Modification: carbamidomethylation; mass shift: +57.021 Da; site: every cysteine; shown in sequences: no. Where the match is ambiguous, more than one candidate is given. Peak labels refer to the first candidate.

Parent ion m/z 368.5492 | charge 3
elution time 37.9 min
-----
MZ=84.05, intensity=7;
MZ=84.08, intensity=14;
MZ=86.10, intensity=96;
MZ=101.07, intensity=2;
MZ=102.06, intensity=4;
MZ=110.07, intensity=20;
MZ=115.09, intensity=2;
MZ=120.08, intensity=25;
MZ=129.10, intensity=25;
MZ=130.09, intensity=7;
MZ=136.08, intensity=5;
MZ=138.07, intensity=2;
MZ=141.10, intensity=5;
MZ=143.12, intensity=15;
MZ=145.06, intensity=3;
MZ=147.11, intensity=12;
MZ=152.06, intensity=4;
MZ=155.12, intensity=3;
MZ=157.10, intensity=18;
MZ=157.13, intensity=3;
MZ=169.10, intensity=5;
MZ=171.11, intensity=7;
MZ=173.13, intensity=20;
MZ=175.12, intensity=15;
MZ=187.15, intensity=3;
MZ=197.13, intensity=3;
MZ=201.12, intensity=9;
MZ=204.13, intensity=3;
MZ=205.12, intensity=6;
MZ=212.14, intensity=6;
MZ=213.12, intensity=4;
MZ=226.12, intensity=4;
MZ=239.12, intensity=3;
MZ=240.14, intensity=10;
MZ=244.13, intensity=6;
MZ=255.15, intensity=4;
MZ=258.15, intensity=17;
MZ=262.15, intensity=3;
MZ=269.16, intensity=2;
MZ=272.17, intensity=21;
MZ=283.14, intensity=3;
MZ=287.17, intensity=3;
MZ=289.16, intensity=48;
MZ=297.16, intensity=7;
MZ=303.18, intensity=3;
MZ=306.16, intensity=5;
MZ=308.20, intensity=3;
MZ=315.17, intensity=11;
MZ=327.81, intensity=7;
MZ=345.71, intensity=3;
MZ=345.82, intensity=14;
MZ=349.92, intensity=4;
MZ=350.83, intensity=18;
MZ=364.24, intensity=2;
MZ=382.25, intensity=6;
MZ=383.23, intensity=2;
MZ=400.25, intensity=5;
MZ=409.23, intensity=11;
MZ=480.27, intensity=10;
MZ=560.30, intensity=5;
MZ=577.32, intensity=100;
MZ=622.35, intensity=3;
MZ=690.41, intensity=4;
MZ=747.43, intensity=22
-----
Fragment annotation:
577.32  y5+
86.10  immonium L/I
289.16  y5++
129.10  a2+
747.43  y7+
272.17  y2+
173.13  int SL-CO
110.07  immonium H
157.10  b2+
258.15  int GSL
175.12  y1+
143.12  int LG-CO
409.23  y3+
315.17  int GSLG
480.27  y4+
240.14  int GSL-H2O
201.12  int SL
171.11  int LG
244.13  b3+
205.12  y3++
306.16  int PAH
169.10  int PA
141.10  int PA-CO
560.30  y5-NH3+
255.15  y2-NH3+
226.12  b3-H2O+
690.41  y6+
345.71  y6++
145.06  int GS
Plausible peptides:
1. VGSLGLPAHPR | 0.99
Molecular formula: C49H82N16O13
Precursor mass error: +0.9 ppm
Share of listed intensity explained: 73%
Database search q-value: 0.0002
From protein: Golgin subfamily A member 3 (GOLGA3, Q08378)
Taxon: Homo sapiens
Precursor neutral mass: 1102.626 Da
Order taken from the database: V1-G2

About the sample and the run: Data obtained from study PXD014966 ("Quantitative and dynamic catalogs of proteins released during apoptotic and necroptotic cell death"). This sample is of Homo sapiens origin. Sample details: time: 1 h; method: label-free. Peptides were generated by digestion with trypsin. MS/MS fragmentation: HCD.